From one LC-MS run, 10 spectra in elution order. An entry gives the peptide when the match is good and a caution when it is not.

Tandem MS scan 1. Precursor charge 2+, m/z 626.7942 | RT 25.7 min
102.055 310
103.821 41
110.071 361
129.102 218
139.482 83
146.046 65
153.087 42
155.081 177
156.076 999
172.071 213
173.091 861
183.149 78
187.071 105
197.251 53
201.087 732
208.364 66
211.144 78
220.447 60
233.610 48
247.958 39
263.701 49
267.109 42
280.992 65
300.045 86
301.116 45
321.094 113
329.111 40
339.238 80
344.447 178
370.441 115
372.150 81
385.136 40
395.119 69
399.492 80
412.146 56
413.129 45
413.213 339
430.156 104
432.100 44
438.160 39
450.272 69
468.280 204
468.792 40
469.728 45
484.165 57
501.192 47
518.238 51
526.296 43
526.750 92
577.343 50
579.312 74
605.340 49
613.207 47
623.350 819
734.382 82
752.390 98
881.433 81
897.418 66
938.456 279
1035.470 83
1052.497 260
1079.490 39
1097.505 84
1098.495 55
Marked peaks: 156.076 = y1, 413.213 = y3, 526.296 = y4, 623.350 = y5, 752.390 = y6, 881.433 = y7, 938.456 = y8, 469.728 = y8(2+), 1052.497 = y9, 526.750 = y9(2+), 201.087 = b2, 372.150 = b4, 501.192 = b5, 1097.505 = b10, 267.109 = y2-18, 605.340 = y5-18, 734.382 = y6-18, 1035.470 = y9-17, 518.238 = y9-17(2+), 484.165 = b5-17, 613.207 = b6-17, 1079.490 = b10-18, 173.091 = a2, 172.071 = internal-NG, 183.149 = internal-PI-28, 187.071 = internal-GE, 211.144 = internal-PI, 339.238 = internal-PIK, 430.156 = internal-ENGE, 468.280 = internal-EPIK, 102.055 = immonium E, 110.071 = immonium H
Top hit: AENGEEPIKEH (very strong, 99%)
Precursor neutral mass: 1251.574 Da

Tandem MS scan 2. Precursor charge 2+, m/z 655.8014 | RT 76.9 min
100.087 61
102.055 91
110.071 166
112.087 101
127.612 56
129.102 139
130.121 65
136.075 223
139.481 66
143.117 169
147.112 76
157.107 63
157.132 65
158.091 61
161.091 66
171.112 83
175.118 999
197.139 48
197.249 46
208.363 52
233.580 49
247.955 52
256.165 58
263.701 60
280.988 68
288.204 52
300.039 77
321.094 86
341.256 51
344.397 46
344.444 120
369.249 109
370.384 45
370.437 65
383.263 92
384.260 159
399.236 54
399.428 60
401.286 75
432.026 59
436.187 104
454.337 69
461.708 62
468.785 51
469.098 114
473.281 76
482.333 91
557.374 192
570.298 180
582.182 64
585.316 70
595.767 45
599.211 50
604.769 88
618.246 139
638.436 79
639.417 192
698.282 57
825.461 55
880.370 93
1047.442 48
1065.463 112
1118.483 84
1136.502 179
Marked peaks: nothing assigned
Top hit: unassigned
Precursor neutral mass: 1309.588 Da

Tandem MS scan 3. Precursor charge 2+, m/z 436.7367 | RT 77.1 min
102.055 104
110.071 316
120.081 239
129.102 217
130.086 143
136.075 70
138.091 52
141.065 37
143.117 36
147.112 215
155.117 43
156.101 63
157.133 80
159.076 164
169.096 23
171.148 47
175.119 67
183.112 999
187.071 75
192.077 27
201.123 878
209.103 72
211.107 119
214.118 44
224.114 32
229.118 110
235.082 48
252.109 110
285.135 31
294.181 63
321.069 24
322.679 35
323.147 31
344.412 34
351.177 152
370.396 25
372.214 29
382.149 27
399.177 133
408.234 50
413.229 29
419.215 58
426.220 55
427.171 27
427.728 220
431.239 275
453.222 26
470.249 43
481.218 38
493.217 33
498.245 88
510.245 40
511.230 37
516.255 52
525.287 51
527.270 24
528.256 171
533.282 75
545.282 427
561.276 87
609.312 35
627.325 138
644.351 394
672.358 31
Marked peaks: 147.112 = y1, 294.181 = y2, 431.239 = y3, 545.282 = y4, 644.351 = y5, 322.679 = y5(2+), 372.214 = y6(2+), 229.118 = b2, 129.102 = y1-18, 130.086 = y1-17, 413.229 = y3-18, 527.270 = y4-18, 528.256 = y4-17, 627.325 = y5-17, 211.107 = b2-18, 561.276 = b5-18, 102.055 = a1, 201.123 = a2, 427.728 = parent-18(2+), 214.118 = internal-VN, 224.114 = internal-NH-28, 252.109 = internal-NH, 285.135 = internal-HF, 351.177 = internal-VNH, 399.177 = internal-NHF, 498.245 = internal-VNHF, 110.071 = immonium H, 120.081 = immonium F
Top hit: EVVNHFK (very strong, 99%)
Precursor neutral mass: 871.459 Da

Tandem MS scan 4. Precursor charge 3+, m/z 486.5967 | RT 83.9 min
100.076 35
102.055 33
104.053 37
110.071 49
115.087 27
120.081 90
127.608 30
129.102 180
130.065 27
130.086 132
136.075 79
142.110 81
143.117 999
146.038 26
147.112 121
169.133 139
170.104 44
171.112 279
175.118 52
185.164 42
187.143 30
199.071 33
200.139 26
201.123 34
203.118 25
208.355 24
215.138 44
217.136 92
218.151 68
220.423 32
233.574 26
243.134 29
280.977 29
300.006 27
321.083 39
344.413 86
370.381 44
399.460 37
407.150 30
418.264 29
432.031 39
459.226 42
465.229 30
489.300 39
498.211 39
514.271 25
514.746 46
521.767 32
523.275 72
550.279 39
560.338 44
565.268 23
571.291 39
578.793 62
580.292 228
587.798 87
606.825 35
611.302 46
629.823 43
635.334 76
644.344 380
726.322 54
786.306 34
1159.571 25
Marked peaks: 147.112 = y1, 218.151 = y2, 587.798 = y11(2+), 644.344 = y12(2+), 171.112 = b2, 514.746 = b10(2+), 129.102 = y1-18, 130.086 = y1-17, 200.139 = y2-18, 201.123 = y2-17, 578.793 = y11-18(2+), 635.334 = y12-18(2+), 143.117 = a2, 110.071 = immonium H
Top hit: AVLEVAGVHNVLAK, carrying a calcium ion in place of two protons (+37.947 Da) at an undetermined site (weak, 40%)
Precursor neutral mass: 1456.768 Da

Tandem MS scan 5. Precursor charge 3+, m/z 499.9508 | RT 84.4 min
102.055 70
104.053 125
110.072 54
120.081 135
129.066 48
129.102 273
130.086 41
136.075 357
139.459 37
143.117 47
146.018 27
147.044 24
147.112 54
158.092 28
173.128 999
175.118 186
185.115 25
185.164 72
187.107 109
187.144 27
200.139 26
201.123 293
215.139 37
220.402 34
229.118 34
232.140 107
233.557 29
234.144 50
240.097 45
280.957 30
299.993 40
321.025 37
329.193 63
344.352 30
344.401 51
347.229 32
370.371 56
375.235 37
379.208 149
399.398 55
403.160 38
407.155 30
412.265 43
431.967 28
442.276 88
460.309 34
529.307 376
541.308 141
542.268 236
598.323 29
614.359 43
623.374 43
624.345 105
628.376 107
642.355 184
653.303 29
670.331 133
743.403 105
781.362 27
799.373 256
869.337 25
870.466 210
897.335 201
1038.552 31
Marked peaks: 175.118 = y1, 232.140 = y2, 329.193 = y3, 442.276 = y4, 529.307 = y5, 628.376 = y6, 743.403 = y7, 412.265 = b4, 541.308 = b5, 642.355 = b6, 870.466 = b8, 158.092 = y1-17, 624.345 = b6-18, 1038.552 = b10-18, 614.359 = a6, 102.055 = immonium E
Top hit: RLAAETIDVSLPGR (very strong, 99%)
Precursor neutral mass: 1496.831 Da

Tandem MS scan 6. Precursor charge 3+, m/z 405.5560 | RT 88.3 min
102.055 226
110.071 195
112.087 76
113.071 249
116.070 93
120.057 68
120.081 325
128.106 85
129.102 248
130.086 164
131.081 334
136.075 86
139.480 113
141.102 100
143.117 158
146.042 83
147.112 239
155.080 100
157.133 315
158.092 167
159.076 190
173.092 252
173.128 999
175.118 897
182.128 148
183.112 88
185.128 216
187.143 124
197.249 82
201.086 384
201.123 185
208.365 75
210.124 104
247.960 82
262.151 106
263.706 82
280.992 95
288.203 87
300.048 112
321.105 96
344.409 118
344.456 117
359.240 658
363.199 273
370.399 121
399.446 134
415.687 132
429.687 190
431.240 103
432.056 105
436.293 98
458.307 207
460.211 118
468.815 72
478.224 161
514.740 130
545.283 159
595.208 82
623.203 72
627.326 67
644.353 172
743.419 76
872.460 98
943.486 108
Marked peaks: 147.112 = y1, 431.240 = y3, 545.283 = y4, 644.353 = y5, 743.419 = y6, 872.460 = y7, 159.076 = b2, 129.102 = y1-18, 130.086 = y1-17, 627.326 = y5-17, 131.081 = a2, 102.055 = immonium E, 110.071 = immonium H, 120.081 = immonium F
Top hit: GTIAEVVNHFK (very strong, 99%)
Precursor neutral mass: 1213.646 Da

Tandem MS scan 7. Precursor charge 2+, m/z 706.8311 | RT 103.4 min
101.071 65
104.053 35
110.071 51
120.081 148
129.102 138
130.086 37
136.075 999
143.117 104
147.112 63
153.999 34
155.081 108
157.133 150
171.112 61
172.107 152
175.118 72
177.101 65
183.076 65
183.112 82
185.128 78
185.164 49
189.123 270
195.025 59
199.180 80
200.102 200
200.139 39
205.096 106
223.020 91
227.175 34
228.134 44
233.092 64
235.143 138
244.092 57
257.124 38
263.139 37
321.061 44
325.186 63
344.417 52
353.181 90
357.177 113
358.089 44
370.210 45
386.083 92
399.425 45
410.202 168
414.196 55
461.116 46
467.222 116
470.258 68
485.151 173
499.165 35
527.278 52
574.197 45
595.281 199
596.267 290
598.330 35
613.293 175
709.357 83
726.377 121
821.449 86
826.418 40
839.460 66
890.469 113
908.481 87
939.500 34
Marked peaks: 189.123 = y2, 574.197 = y4, 200.102 = b2, 257.124 = b3, 370.210 = b4, 613.293 = b7, 726.377 = b8, 839.460 = b9, 171.112 = y2-18, 183.076 = b2-17, 353.181 = b4-17, 410.202 = b5-17, 467.222 = b6-17, 595.281 = b7-18, 596.267 = b7-17, 709.357 = b8-17, 821.449 = b9-18, 101.071 = a1, 172.107 = a2, 199.180 = internal-II-28, 227.175 = internal-II, 228.134 = internal-GLG, 235.143 = internal-YV-28, 244.092 = internal-GGE, 263.139 = internal-YV, 357.177 = internal-LGGE, 358.089 = internal-C(+119.00)Y-28, 386.083 = internal-C(+119.00)Y, 485.151 = internal-C(+119.00)YV, 499.165 = internal-IC(+119.00)Y, 136.075 = immonium Y
Top hit: QAGLGGEIIC(+119.00)YVA (strong, 90%)
Precursor neutral mass: 1411.648 Da

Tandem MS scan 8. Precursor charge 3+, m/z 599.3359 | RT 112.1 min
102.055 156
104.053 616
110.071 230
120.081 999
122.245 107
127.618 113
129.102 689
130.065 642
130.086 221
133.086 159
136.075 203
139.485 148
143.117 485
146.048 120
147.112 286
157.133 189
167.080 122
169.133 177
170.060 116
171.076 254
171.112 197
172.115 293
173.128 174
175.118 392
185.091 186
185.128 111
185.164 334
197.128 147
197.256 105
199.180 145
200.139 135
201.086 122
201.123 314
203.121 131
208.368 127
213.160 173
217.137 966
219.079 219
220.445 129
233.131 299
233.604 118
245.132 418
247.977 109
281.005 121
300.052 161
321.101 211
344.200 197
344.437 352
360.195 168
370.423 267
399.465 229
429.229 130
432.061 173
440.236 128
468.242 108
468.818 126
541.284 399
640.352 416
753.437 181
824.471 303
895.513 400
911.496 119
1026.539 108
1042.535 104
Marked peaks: 175.118 = y1, 440.236 = y3, 541.284 = y4, 640.352 = y5, 753.437 = y6, 824.471 = y7, 895.513 = y8, 245.132 = b2, 344.200 = b3, 217.137 = a2, 104.053 = immonium M, 110.071 = immonium H
Top hit: MLVLPSLM(+15.99)AAIVTQHR (strong, 95%)
Precursor neutral mass: 1794.986 Da

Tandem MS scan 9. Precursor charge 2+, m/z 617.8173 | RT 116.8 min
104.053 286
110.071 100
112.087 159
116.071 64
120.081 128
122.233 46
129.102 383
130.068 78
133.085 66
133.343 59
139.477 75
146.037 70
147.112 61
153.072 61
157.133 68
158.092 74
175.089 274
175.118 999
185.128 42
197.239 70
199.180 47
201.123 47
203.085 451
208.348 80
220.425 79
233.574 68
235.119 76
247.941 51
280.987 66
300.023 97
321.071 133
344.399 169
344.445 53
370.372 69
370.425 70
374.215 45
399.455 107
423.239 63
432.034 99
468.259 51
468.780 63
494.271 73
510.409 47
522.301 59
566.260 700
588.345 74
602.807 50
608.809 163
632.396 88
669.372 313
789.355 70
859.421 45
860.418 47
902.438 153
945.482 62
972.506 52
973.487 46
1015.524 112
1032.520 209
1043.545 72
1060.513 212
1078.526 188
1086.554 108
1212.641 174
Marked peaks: 175.118 = y1, 522.301 = y4, 669.372 = y5, 203.085 = b2, 566.260 = b5, 973.487 = b8, 1060.513 = b9, 158.092 = y1-17, 789.355 = y6-17, 902.438 = y7-17, 1015.524 = y8-17, 1086.554 = y9-17, 175.089 = a2, 945.482 = a8, 1032.520 = a9, 608.809 = parent-18(2+), 157.133 = internal-AL-28, 185.128 = internal-AL, 201.123 = internal-LS, 104.053 = immonium M, 112.087 = immonium R-17, 120.081 = immonium F
Top hit: MALLDFFLSR plus a sodium ion in place of a proton (+21.982 Da), site not determined (strong, 90%)
Precursor neutral mass: 1233.620 Da

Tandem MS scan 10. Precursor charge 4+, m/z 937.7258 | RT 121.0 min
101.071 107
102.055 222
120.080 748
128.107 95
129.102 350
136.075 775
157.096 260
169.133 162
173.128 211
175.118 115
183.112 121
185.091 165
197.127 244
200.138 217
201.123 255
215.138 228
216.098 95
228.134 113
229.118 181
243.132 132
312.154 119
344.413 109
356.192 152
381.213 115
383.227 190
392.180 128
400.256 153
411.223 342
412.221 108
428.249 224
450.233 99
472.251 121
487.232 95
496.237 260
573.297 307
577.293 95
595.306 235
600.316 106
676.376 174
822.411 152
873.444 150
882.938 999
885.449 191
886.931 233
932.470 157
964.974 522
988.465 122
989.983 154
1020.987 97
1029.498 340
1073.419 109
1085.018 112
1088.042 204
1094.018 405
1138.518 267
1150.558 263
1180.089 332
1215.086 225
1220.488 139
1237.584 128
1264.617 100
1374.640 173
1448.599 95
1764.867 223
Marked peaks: 175.118 = y1, 472.251 = y4, 573.297 = y5, 873.444 = y8, 988.465 = y9, 1764.867 = y17, 882.938 = y17(2+), 932.470 = y18(2+), 989.983 = y19(2+), 1088.042 = y21(2+), 1180.089 = y23(2+), 157.096 = b2, 356.192 = b4, 487.232 = b5, 600.316 = b6, 885.449 = b9, 129.102 = a2, 312.154 = internal-PVD, 381.213 = internal-PSPV, 392.180 = internal-IDY, 411.223 = internal-PVDV, 496.237 = internal-PSPVD, 595.306 = internal-PSPVDV, 101.071 = immonium Q, 102.055 = immonium E, 136.075 = immonium Y
Top hit: GVQAMLDAVIDYLPSPVDVPAIN(-17.03)GILDDGKDTPAER (very weak, 35%)
Precursor neutral mass: 3746.874 Da

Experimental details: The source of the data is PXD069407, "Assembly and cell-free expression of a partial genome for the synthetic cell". Sample details: material: cell-free expression reaction (PURE system); time: 16 h at 37 °C; extract: tryptic digest. The peptides come from proteins digested with trypsin. For these measurements the instrument was Q Exactive.